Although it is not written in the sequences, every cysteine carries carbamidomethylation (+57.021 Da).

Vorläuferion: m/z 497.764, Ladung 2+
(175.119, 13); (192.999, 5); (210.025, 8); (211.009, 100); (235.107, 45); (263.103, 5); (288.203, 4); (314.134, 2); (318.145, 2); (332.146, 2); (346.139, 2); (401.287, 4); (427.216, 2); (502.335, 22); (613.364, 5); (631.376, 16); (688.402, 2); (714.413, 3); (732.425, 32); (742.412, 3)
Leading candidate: DFTETLLR
P(correct): 99%
Lower-ranked matches: none
Explained intensity: 56%
Bonds covered: 6 of 7
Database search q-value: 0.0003
Precursor neutral mass: 993.513 Da
Residues the ladder does not order: D1-F2
Fragment matches: 175.12 y1; 288.20 y2; 401.29 y3; 502.34 y4; 631.38 y5; 732.43 y6; 263.10 b2; 613.36 y5-H2O; 714.41 y6-H2O; 346.14 b3-H2O; 235.11 a2; 314.13 internal-TET-H2O; 332.15 internal-TET

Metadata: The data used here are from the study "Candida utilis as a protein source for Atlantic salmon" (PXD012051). The sample under study is from Salmo salar. Experimental condition: material: blood plasma. enzyme=trypsin. Instrument: Q Exactive.